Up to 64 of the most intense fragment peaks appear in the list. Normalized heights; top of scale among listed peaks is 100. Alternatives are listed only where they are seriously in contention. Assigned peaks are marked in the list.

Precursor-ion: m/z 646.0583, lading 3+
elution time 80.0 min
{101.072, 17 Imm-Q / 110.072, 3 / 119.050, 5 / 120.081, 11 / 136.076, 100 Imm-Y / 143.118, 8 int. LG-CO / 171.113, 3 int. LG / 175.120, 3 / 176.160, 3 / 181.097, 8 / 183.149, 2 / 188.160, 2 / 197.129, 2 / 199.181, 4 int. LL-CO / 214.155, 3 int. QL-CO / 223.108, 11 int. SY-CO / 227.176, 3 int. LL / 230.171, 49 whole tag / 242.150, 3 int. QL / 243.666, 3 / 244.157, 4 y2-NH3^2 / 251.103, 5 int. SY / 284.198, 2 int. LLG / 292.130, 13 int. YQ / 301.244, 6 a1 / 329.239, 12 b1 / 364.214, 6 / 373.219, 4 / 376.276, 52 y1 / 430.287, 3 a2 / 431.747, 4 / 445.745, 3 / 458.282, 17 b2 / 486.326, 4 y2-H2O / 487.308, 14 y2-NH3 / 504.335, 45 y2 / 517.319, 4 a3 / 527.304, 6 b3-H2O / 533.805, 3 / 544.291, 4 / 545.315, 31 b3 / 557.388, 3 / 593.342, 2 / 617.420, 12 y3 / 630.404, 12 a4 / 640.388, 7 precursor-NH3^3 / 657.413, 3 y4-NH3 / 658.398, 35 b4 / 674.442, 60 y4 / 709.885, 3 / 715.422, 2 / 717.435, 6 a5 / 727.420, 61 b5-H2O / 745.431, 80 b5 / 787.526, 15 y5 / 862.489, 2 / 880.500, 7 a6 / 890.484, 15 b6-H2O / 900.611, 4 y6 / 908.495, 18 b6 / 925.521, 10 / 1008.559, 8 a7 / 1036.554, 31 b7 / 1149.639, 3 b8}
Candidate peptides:
* [TMT6plex]-VESLSYQLLGLQK[TMT6plex] (prob. 99%)
Formula: C83[13C]8H152N18[15N]2O25
Calculated mass: 1935.1447 Da
Precursor mass error: +4.3 ppm
Intensity explained: 90%
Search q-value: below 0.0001
Protein: Lamin-B2 (Lmnb2, P21619)
Residues: 292-304
Protein's organism: Mus musculus
Order not fixed by the main ion series: none

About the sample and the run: In terms of species, the sample is from Mus musculus. Proteomics of mouse muscle with chronic mTORC1 stimulation through muscle-specific Tsc1 deletion, with or without PKB/Akt stimulation, compared with controls. The study tests how mTORC1 drives ubiquitin-proteasome system stimulation and muscle atrophy. Recorded for this sample: material: skeletal muscle. The enzyme used for digestion was trypsin. Run on Q Exactive HF.